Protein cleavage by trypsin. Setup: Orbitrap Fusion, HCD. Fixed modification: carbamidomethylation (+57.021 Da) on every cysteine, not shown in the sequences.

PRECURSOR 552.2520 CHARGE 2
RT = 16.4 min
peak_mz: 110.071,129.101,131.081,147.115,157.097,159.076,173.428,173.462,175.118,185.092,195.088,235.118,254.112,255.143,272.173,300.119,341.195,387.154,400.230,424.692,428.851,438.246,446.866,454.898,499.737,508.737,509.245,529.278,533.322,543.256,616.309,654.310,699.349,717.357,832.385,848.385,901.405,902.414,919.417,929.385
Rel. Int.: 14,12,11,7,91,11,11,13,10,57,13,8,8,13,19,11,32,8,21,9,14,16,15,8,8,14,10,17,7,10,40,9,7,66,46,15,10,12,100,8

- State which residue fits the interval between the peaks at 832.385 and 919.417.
  Here the gap is 87.032, a match for serine (S) with its residue mass of 87.032.

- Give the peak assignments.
  y1 175.118
y2 272.173
y3 400.230
y4 529.278
y5 616.309
y6 717.357
y7 832.385
y8 919.417
y9++ 508.737
b2 185.092
b4 387.154
b9 929.385
y2-NH3 255.143
y6-H2O 699.349
y8-H2O 901.405
y9-H2O++ 499.737
b3-H2O 254.112
a2 157.097
precursor-H2O++ 543.256
internal-PSD 300.119

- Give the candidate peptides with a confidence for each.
  SPSDTSEQPR
Posterior probability: 0.99

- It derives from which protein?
  Phosphatidylinositol 4-phosphate 5-kinase type-1 gamma (Pip5k1c, O70161), residues 538 to 547.

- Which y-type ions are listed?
  y1, y2, y3, y4, y5, y6, y7, y8 and y9.

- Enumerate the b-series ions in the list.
  b2, b4 and b9.